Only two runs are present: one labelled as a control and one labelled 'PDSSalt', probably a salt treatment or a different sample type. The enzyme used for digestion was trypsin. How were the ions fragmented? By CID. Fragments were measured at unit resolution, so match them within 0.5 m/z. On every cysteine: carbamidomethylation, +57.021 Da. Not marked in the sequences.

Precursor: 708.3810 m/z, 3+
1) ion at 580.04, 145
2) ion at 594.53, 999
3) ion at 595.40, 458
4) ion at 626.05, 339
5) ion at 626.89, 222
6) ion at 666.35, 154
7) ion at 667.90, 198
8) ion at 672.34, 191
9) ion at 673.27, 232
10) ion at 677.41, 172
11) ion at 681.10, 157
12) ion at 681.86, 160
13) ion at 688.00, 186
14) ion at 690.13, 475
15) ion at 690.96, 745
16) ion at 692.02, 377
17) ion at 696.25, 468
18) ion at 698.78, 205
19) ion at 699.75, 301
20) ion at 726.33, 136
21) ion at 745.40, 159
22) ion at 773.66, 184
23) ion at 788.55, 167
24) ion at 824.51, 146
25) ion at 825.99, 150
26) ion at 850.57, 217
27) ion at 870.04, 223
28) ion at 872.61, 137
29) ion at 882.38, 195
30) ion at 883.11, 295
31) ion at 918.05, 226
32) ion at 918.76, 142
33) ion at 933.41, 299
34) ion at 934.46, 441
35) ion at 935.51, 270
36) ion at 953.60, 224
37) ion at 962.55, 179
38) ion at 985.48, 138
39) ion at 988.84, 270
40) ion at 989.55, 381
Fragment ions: y7 672.34 | y9 +EA 872.61 | y10 +L 985.48 | b15^2 825.99 | b16^2 +I 882.38 | b18^2 +AA 953.60 | y14^2 or b12^2 690.96
Call: DRPTCIPQAVLEAQAIAAAK
Conf.: 90%
PTMs: only the fixed ones; Error: +0.3 ppm; Backbone bonds with an ion: 6 of 19; Precursor neutral mass: 2122.121 Da